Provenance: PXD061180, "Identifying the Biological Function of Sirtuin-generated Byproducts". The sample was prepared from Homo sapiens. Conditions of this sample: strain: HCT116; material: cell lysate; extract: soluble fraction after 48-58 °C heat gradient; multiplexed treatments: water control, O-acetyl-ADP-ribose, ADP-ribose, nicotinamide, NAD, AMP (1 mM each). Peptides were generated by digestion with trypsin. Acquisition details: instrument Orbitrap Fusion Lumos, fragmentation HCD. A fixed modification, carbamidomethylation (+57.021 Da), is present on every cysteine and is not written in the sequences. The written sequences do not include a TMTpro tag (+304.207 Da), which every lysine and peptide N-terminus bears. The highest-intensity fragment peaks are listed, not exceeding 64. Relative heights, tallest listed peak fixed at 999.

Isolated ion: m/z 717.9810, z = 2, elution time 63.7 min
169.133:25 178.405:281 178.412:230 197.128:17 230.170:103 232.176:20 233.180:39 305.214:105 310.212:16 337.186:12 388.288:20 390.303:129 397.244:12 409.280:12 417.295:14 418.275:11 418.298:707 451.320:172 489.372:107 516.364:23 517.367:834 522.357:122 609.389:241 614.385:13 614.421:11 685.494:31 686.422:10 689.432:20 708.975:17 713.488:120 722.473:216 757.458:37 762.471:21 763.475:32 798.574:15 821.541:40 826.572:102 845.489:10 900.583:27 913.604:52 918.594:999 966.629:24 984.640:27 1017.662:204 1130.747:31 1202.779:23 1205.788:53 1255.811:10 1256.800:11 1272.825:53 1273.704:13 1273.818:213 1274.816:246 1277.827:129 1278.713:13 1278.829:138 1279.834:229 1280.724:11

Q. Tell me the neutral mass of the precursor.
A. M = (m/z − 1.00728) × 2 = 1433.947 Da.

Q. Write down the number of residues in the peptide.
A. 8 residues long.

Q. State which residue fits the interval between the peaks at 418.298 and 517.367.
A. Spacing 99.069 -> valine (V), residue mass 99.068.

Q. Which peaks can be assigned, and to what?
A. 169.133 = internal VP-CO; 197.128 = internal VP; 305.214 = whole tag; 310.212 = internal PVL; 390.303 = a1; 397.244 = internal PVLS; 409.280 = internal VPVL; 418.298 = b1; 451.320 = y1; 489.372 = a2; 517.367 = b2; 522.357 = y2; 609.389 = y3; 614.421 = b3; 685.494 = a4; 708.975 = parent-H2O²⁺; 713.488 = b4; 722.473 = y4; 798.574 = a5; 821.541 = y5; 826.572 = b5; 900.583 = y6-H2O; 913.604 = b6; 918.594 = y6; 966.629 = b7-H2O; 984.640 = b7; 1017.662 = y7

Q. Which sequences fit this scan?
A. LVPVLSAK
Confidence: 99%

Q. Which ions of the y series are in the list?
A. y1, y2, y3, y4, y5, y6 and y7.

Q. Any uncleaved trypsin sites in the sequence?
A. Missed sites: 0.